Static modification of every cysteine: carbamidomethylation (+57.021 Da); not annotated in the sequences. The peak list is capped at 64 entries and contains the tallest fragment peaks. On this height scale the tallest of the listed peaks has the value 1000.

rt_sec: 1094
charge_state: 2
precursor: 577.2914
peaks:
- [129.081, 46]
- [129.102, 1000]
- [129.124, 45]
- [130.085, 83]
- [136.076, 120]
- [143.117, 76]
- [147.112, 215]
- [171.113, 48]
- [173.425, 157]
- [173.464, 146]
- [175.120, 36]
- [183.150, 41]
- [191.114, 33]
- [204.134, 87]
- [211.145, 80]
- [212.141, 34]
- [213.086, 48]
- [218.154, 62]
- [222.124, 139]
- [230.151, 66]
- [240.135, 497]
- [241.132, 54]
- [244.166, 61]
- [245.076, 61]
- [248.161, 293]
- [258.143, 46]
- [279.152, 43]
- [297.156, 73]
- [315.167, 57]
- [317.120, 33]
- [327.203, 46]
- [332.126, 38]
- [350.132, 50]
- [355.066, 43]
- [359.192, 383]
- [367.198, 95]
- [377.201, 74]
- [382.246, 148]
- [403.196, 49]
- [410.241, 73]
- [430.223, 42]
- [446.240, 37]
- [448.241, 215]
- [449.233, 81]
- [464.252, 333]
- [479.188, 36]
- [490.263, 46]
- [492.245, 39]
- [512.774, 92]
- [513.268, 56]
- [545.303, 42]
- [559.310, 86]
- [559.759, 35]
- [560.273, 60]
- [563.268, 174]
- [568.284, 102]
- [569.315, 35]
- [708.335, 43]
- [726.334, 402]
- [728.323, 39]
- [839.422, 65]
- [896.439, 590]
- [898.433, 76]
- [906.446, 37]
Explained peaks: 129.102: y1-18; 130.085: y1-17; 136.076: imm. Y; 143.117: internal GI-28; 147.112: y1; 171.113: internal GI; 230.151: a2; 240.135: b2-18; 248.161: y2; 258.143: b2; 297.156: b3-18; 315.167: b3; 359.192: y3-18; 377.201: y3; 410.241: b4-18; 430.223: y4-18; 448.241: y4; 512.774: y9^2; 563.268: y5; 568.284: p-18^2; 726.334: y6; 839.422: y7; 896.439: y8
Proposed peptide: EKGIYDAETK [0.99]
Modifications: none
Formula: C50H80N12O19
Calculated monoisotopic mass: 1152.5663 Da
Precursor error: +1.7 ppm
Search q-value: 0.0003
Species: Fusobacterium nucleatum
Order taken from the database: none

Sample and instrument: Origin (species): Fusobacterium nucleatum subsp. nucleatum ATCC 23726. Recorded for this sample: strain: ATCC 23726. Enzymatic digestion was performed using trypsin. MS instrument: Orbitrap Fusion | fragmentation: HCD.